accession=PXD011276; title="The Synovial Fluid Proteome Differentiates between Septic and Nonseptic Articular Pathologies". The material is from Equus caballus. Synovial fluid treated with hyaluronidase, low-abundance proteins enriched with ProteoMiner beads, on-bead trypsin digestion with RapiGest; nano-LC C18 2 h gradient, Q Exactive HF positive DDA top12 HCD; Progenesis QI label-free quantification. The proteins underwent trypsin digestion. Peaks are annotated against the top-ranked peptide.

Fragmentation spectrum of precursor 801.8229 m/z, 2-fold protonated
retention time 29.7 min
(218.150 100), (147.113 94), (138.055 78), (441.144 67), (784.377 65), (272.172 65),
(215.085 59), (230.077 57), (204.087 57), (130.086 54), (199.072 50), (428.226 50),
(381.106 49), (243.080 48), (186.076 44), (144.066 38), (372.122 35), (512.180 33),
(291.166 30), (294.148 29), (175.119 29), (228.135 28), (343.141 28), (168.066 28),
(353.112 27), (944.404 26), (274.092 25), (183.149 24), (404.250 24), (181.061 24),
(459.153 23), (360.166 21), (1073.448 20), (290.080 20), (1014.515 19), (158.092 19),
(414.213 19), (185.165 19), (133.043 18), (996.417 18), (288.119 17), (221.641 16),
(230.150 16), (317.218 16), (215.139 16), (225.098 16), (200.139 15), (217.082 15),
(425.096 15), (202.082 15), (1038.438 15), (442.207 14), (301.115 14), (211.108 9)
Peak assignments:
- 147.113: y1
- 441.144: b4-H2O
- 784.377: y7
- 215.085: a2
- 130.086: y1-NH3
- 428.226: y4
- 243.080: b2
- 372.122: b3
- 512.180: b5-H2O
- 291.166: y3
- 944.404: y8
- 459.153: b4
- 1073.448: y9
- 133.043: immonium C(cam)
- 288.119: internal-ESA
Ranking: {"C[+39.9949]VESAEC[+57.0215]PC[+57.0215]VHSGK": 0.75}
Measured neutral mass: 1601.631 Da